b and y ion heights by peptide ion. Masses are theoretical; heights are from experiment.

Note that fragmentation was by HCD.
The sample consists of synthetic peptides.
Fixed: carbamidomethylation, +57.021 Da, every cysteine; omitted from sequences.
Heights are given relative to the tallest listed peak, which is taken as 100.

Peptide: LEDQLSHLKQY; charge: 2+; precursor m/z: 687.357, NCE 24
243.134  22% "b(2)+"
310.140  44% "y(2)+"
438.235  22% "y(3)+"
486.219  11% "b(4)+"
532.790  11% "b(9)++"
566.293  33% "y(9)++"
596.820  100% "b(10)++"
630.815  11% "y(10)++"
775.410  33% "y(6)+"
823.394  11% "b(7)+"
936.479  33% "b(8)+"
1064.573  56% "b(9)+"
1131.579  22% "y(9)+"

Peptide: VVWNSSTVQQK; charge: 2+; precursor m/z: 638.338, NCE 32
147.113  15% "y(1)+"
199.144  57% "b(2)+"
275.171  23% "y(2)+"
385.223  42% "b(3)+"
403.230  39% "y(3)+"
499.266  5% "b(4)+"
502.298  27% "y(4)+"
539.270  8% "y(9)++"
586.298  5% "b(5)+"
603.346  29% "y(5)+"
690.378  50% "y(6)+"
777.410  100% "y(7)+"
873.446  8% "b(8)+"
891.453  99% "y(8)+"
1077.532  92% "y(9)+"
1176.601  5% "y(10)+"

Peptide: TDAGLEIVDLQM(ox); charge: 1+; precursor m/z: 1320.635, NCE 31
294.112  38% "y(2)+"
345.140  22% "b(4)+"
407.196  19% "y(3)+"
458.225  53% "b(5)+"
587.267  100% "b(6)+"
700.351  82% "b(7)+"
799.420  26% "b(8)+"
914.447  28% "b(9)+"

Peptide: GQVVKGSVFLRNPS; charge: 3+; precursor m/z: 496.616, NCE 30
106.050  6% "y(1)+"
186.087  75% "b(2)+"
203.103  33% "y(2)+"
285.156  25% "b(3)+"
293.669  3% "y(5)++"
317.146  4% "y(3)+"
367.203  24% "y(6)++"
384.224  13% "b(4)+"
416.737  2% "y(7)++"
451.758  4% "b(9)++"
473.247  51% "y(4)+"
552.812  63% "y(10)++"
569.341  5% "b(6)+"
586.331  100% "y(5)+"
602.346  36% "y(11)++"
643.372  39% "b(12)++"
651.880  58% "y(12)++"
656.373  27% "b(7)+"
733.399  83% "y(6)+"
755.441  24% "b(8)+"
832.468  6% "y(7)+"
902.509  8% "b(9)+"
919.500  4% "y(8)+"
976.521  33% "y(9)+"
1104.616  8% "y(10)+"

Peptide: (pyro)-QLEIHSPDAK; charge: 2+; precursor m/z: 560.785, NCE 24
147.113  10% "y(1)+"
218.150  100% "y(2)+"
225.123  2% "b(2)+"
327.664  9% "y(6)++"
333.177  1% "y(3)+"
354.166  10% "b(3)+"
384.206  15% "y(7)++"
430.230  16% "y(4)+"
448.727  5% "y(8)++"
467.250  3% "b(4)+"
517.262  34% "y(5)+"
604.309  24% "b(5)+"
654.321  27% "y(6)+"
691.341  16% "b(6)+"
767.405  2% "y(7)+"
903.421  64% "b(8)+"
974.458  8% "b(9)+"

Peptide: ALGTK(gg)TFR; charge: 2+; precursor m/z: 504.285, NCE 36
175.119  11% "y(1)+"
185.128  14% "b(2)+"
242.150  3% "b(3)+"
322.187  6% "y(2)+"
333.190  2% "y(4)++"
383.714  8% "y(5)++"
412.225  2% "y(6)++"
423.235  17% "y(3)+"
468.767  2% "y(7)++"
665.373  18% "y(4)+"
766.421  15% "y(5)+"
823.442  100% "y(6)+"
936.526  3% "y(7)+"

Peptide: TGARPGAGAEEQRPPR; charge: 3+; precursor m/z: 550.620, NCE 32
159.076  10% "b(2)+"
175.119  10% "y(1)+"
327.196  81% "y(5)++"
369.224  29% "y(3)+"
386.215  19% "b(4)+"
391.717  38% "y(6)++"
584.297  10% "y(11)++"
632.823  100% "y(12)++"
641.318  33% "b(13)++"
668.347  10% "b(8)+"
738.371  10% "b(15)++"
739.385  14% "b(9)+"
868.427  24% "b(10)+"
997.470  33% "b(11)+"

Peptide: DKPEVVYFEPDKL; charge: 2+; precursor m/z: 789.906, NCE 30
244.129  65% "b(2)+"
260.197  32% "y(2)+"
341.182  77% "b(3)+"
375.224  8% "y(3)+"
470.225  15% "b(4)+"
472.277  100% "y(4)+"
569.293  15% "b(5)+"
601.319  19% "y(5)+"
668.345  71% "y(11)++"
732.393  21% "y(12)++"
748.388  26% "y(6)+"
831.425  10% "b(7)+"
911.451  55% "y(7)+"
978.493  8% "b(8)+"
1010.519  38% "y(8)+"
1107.536  20% "b(9)+"
1109.588  30% "y(9)+"
1204.589  6% "b(10)+"
1238.630  18% "y(10)+"
1319.615  6% "b(11)+"
1335.683  94% "y(11)+"